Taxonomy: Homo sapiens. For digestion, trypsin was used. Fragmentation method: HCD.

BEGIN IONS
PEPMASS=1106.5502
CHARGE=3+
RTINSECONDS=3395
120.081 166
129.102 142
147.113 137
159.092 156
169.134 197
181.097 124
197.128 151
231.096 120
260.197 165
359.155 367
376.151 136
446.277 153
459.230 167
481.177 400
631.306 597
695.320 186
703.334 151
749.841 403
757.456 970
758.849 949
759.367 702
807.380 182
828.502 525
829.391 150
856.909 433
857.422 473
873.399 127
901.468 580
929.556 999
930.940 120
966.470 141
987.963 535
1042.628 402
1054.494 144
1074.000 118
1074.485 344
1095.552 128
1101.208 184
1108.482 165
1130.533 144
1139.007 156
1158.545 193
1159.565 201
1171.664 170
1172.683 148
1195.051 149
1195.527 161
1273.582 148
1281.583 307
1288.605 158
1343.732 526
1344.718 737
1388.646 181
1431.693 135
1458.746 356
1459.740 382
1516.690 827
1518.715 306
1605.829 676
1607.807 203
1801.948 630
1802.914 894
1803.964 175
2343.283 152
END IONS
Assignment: KDDGSKPTPTMETQPVFDGDEITAPTLWIK
Estimated confidence: almost certain, 99%
Molecular formula: C147H229N35O50S | Theoretical neutral mass: 3316.6173 Da | Error: +3.4 ppm
Fragment annotation:
147.11  y1
260.20  y2
446.28  y3
757.46  y6
828.50  y7
929.56  y8
1042.63  y9
1171.66  y10
1343.73  y12
1458.75  y13
1605.83  y14
1801.95  y16
901.47  y16++
359.16  b3
631.31  b6
829.39  b8
1158.55  b11
1388.65  b13
1516.69  b14
758.85  b14++
807.38  b15++
856.91  b16++
987.96  b18++
1074.00  b20++
1195.05  b22++
129.10  y1-H2O
749.84  b14-H2O++
169.13  internal-PV-CO
197.13  internal-PV
120.08  imm. F
159.09  imm. W
1459.74  y13 isotope